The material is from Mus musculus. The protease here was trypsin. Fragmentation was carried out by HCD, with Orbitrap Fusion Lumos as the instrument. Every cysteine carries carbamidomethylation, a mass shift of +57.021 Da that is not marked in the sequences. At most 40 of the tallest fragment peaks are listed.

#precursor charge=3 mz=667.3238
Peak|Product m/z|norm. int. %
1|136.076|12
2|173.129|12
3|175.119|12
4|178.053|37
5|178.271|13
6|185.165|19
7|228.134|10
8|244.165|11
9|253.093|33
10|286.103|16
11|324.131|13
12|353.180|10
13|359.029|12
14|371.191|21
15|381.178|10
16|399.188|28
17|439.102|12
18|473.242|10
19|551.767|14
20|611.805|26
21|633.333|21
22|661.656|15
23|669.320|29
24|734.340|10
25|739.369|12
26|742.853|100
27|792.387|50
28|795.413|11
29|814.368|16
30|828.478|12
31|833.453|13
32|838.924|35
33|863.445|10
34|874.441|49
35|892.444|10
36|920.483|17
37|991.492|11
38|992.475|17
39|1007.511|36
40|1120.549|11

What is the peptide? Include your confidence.
ESSLVFDSQSSSISNKER (almost certain, 99%)

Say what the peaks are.
y(1) 175.12, y(5) 633.33, y(7) 833.45, y(8) 920.48, y(9) 1007.51, y(11)(2+) 611.81, y(12)(2+) 669.32, y(13)(2+) 742.85, y(14)(2+) 792.39, y(16)(2+) 892.44, y(13)-NH3(2+) 734.34, b(3)-H2O 286.10, b(4)-H2O 399.19

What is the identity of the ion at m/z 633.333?
The signal at m/z 633.333 corresponds to y(5), namely the last 5 residues (SNKER), charge 1+.